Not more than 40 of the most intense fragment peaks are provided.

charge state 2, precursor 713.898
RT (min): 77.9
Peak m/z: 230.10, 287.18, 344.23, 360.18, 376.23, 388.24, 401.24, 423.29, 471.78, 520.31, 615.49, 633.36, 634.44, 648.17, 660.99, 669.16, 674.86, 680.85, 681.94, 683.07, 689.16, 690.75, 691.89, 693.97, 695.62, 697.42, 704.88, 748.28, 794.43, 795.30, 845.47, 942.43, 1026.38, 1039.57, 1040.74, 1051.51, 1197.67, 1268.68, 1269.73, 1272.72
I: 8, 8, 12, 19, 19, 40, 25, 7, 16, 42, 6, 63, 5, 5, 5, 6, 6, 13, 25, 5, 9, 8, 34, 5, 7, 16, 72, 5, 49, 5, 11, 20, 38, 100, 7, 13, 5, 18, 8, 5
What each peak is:
ion	m/z
b1	287.18
a2	360.18
y1	376.23
b2	388.24
y5++	423.29
y6++	471.78
y7++	520.31
y3-H2O	615.49
y3	633.36
y3 iso1	634.44
p-H2O++	704.88
y4	748.28
b6	794.43
b6 iso1	795.30
y5	845.47
y6	942.43
y7	1039.57
y7 iso1	1040.74
b8	1051.51
Best candidate: [TMT6plex]-GTPPPDQEK[TMT6plex] - confident
Mods: a TMT 6/10/11-plex tag on the N-terminus and a TMT 6/10/11-plex tag on K9
Molecular formula: C57[13C]8H105N13[15N]2O20
Monoisotopic mass: 1425.7869 Da
Explained intensity: 66%
Cleavages seen: 7 of 8
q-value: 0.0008
Species: Rattus norvegicus
Order not fixed by the main ion series: Q7-E8

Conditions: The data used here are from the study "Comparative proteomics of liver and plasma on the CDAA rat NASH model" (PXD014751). The biological source of the sample is Rattus norvegicus. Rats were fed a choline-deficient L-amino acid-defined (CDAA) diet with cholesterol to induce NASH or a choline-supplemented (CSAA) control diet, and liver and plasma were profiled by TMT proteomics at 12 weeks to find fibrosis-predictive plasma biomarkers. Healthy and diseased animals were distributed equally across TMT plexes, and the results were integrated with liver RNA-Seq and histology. Sample conditions: strain: Han Wistar (RjHan:WI); time: 12 weeks on diet; diet: CDAA and CSAA animals mixed in one TMT plex. Proteins were proteolysed with trypsin. The fragmentation method was CID, and the measurements were made on Orbitrap Fusion Lumos. The fragment scans are low resolution (about ±0.5 m/z).